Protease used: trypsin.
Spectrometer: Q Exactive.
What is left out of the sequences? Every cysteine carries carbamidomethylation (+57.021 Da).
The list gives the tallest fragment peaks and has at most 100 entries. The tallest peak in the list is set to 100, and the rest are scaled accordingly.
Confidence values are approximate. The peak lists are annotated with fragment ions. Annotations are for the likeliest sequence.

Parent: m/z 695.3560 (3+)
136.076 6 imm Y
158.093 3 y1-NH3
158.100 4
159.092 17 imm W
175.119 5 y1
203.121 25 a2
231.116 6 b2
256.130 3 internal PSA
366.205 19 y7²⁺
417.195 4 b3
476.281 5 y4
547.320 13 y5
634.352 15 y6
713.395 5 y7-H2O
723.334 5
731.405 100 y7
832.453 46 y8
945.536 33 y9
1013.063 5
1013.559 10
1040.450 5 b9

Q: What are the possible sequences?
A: MVWSTYSANVLTPSATVTR
Confidence: very strong, 99%
Close rivals: -

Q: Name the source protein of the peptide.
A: Titin (Ttn, A2ASS6), residues 20130 to 20148.